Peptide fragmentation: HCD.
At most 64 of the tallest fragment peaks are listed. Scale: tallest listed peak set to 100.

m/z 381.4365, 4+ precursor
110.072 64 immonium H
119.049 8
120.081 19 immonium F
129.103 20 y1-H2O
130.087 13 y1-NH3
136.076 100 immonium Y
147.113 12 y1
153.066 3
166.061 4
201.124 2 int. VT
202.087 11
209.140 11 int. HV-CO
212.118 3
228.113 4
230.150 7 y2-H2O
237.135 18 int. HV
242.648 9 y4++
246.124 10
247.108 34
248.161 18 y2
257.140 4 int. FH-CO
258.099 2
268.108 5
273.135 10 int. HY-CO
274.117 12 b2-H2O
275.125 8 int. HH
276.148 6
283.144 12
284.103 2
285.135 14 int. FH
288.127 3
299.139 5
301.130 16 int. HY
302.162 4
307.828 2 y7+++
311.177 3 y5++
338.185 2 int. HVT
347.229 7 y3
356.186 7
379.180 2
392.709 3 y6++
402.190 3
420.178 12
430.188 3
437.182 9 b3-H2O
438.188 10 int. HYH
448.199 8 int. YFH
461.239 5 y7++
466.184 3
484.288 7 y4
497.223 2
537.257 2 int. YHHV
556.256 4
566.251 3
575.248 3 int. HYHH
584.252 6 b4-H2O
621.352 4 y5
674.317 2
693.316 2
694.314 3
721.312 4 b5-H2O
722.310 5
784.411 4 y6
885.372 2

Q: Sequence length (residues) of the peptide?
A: Length: 11 residues.

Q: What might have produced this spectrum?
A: QYYFHYHHVTK
Match probability: 99%
Close rivals: none in contention

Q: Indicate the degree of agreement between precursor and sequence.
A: The computed m/z is 381.4361; the error is therefore +1.0 ppm.

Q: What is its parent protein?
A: Acid-sensing ion channel 1 (ASIC1, P78348), residues 66 to 76.